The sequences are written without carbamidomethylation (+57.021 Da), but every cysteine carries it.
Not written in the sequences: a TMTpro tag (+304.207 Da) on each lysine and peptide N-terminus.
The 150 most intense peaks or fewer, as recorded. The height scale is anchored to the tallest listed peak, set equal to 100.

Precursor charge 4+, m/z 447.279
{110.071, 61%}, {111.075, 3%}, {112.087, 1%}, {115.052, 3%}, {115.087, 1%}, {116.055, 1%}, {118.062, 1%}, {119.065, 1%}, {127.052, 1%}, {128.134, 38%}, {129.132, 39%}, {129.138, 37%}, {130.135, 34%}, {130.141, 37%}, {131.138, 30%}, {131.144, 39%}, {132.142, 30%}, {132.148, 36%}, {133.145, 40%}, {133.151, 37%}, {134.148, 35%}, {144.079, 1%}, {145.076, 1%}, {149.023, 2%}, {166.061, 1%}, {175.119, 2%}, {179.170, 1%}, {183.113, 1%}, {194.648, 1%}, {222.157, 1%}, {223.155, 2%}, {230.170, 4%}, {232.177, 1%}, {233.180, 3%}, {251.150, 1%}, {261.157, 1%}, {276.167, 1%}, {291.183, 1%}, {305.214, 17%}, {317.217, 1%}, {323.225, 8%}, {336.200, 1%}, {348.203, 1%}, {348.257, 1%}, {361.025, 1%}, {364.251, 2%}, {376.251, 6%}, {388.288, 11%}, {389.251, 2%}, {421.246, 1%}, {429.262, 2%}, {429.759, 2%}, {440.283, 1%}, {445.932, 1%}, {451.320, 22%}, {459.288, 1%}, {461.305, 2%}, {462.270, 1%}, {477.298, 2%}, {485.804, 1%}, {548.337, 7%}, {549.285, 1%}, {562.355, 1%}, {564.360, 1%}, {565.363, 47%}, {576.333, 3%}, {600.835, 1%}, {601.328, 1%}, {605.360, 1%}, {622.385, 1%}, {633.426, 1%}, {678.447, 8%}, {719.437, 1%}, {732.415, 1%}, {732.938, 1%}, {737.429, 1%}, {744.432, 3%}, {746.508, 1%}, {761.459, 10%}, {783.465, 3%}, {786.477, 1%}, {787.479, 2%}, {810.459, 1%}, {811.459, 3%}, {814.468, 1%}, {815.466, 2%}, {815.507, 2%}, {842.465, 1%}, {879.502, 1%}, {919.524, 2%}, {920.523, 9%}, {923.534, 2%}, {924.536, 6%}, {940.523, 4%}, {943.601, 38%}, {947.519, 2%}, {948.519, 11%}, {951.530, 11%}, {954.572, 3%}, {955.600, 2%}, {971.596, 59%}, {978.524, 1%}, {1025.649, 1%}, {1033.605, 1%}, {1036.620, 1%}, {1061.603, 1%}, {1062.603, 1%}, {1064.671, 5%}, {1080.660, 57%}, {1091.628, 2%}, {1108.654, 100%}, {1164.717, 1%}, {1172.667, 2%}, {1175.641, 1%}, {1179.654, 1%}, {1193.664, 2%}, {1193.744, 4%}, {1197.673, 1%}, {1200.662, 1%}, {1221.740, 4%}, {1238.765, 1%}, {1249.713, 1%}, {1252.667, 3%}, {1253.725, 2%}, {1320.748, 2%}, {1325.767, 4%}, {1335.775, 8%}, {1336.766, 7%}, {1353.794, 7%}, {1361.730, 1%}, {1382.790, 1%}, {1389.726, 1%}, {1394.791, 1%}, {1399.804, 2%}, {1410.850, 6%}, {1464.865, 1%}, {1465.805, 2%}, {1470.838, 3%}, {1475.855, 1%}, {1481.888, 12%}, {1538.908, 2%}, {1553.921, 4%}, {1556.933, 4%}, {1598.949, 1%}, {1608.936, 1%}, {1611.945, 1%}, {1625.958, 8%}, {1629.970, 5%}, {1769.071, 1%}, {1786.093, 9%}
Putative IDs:
- ATQRPLHINK (confidence 0.99)
PTMs: only the fixed ones; Intensity explained: 79%; Bond coverage: 9 of 9; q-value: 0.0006; Organism: Rattus norvegicus; Measured neutral mass: 1785.087 Da; Termini: one end was not made by the enzyme
Peaks accounted for: 110.071 = Imm-H | 111.075 = Imm-H M+1 | 112.087 = Imm-R-NH3 | 128.134 = reporter ion | 129.132 = reporter ion | 129.138 = reporter ion | 130.135 = reporter ion | 130.141 = reporter ion | 131.138 = reporter ion | 131.144 = reporter ion | 132.142 = reporter ion | 132.148 = reporter ion | 133.145 = reporter ion | 133.151 = reporter ion | 134.148 = reporter ion | 223.155 = int(LH-CO) | 251.150 = int(LH) | 305.214 = tag ion | 348.203 = int(PLH) | 348.257 = a1 | 376.251 = b1 | 421.246 = b5-NH3++ | 429.759 = b5++ | 451.320 = y1 | 459.288 = b2-H2O | 477.298 = b2 | 548.337 = y2-NH3 | 565.363 = y2 | 605.360 = b3 | 678.447 = y3 | 744.432 = b4-NH3 | 761.459 = b4 | 815.507 = y4 | 943.601 = a6 | 954.572 = b6-NH3 | 971.596 = b6 | 1025.649 = y6 | 1080.660 = a7 | 1091.628 = b7-NH3 | 1108.654 = b7 | 1164.717 = y7-NH3 | 1193.744 = a8 | 1221.740 = b8 | 1335.775 = b9 | 1410.850 = y9 | 1786.093 = parent

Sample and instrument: The sample under study is from Rattus norvegicus. Sample conditions: material: hippocampus; time: aged (70 weeks old at start); tmt mix: ethanol gavage and water gavage rats; fraction: 12. Enzyme: trypsin. Instrument = Q Exactive HF.